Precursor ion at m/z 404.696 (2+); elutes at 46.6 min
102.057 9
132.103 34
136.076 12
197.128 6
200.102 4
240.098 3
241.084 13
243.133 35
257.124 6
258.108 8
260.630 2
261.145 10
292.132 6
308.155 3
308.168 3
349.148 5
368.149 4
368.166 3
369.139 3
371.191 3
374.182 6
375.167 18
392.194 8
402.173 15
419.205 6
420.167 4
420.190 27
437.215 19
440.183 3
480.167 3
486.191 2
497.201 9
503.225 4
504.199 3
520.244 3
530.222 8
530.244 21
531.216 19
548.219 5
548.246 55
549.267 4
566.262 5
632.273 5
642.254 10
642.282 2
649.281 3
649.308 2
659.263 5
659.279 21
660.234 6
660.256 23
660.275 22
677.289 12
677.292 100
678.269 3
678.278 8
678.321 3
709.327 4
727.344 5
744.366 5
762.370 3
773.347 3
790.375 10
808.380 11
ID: QAGYQEI (prob. 98%)
Modifications: none | Formula: C35H53N9O13 | Calculated mass: 807.3763 Da | Explained intensity: 51% | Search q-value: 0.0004 | Source protein: Lysosome-associated membrane glycoprotein 5 (D915_006397, A0A4E0R7N2) | Protein positions: 285-291 | Protein's organism: Fasciola hepatica | Precursor neutral mass: 807.377 Da
Identified fragments:
- b5, 548.246
- y2-H2O, 243.133
- y1, 132.103
- b4, 420.190
- b6-NH3, 660.256
- b6-H2O, 659.279
- b5-H2O, 530.244
- b5-NH3, 531.216
- b4-H2O, 402.173
- imm. Y, 136.076
- b6, 677.289
- precursor, 808.380
- y2, 261.145
- imm. E, 102.057
- int(QE), 258.108
- a4, 392.194
- int(YQ), 292.132
- b3, 257.124
- int(GYQ), 349.148
- b2, 200.102
- y3-H2O, 371.191
- b3-NH3, 240.098

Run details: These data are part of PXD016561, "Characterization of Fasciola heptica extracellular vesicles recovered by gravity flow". Organism(s): Fasciola hepatica. The sample: material: extracellular vesicles from excretory-secretory products; time: adult stage, 5 h culture; extract: gravity flow dialysis isolation. Peptides were generated by digestion with trypsin.